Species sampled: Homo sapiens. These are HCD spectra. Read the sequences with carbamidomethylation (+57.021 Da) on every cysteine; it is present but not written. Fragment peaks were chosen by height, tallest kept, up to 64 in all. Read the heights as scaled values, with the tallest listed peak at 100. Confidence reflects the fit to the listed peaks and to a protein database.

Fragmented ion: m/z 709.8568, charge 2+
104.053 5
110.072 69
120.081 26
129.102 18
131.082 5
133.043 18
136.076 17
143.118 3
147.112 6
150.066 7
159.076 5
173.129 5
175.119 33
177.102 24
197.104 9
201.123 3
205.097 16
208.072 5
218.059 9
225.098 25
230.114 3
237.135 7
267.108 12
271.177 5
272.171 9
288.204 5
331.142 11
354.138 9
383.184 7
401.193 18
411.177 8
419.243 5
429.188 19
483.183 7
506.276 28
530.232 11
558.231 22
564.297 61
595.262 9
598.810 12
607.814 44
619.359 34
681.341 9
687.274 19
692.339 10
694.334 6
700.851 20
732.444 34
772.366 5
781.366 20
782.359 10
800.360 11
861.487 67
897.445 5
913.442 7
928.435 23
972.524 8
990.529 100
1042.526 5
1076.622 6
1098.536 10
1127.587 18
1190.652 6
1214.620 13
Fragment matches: y1 175.119; y2 288.204; y3 419.243; y4 506.276; y5 619.359; y6 732.444; y7 861.487; y8 990.529; y9 1127.587; y9^2 564.297; y10 1214.620; y10^2 607.814; y11^2 681.341; b2 205.097; b4 429.188; b5 558.231; b6 687.274; b7 800.360; b8 913.442; y2-NH3 271.177; y8-H2O 972.524; y10-H2O^2 598.810; b4-H2O 411.177; a2 177.102; a4 401.193; a5 530.232; a7 772.366; p-H2O^2 700.851; internal IS-CO 173.129; internal SH-CO 197.104; internal IS 201.123; internal SH 225.098; internal HE 267.108; internal SHE 354.138; internal SHEE 483.183; M immonium 104.053; H immonium 110.072; F immonium 120.081
Putative peptide: GFSHEEIISMLR (99%)
PTMs: none
Chemical formula: C62H99N17O19S
Theoretical neutral mass: 1417.7024 Da
Explained intensity: 77%
From protein: Myosin-14 (MYH14, Q7Z406)
Location: 356-367
Protein's organism: Homo sapiens
Neutral mass: 1417.699 Da
Order not fixed by the main ion series: none
Probable co-eluting peptide: SACGLFSVCYPR (2+), giving b2 159.076; y2 272.171; y4 595.262; y5 694.334; y6 781.366; y7 928.435; y9 1098.536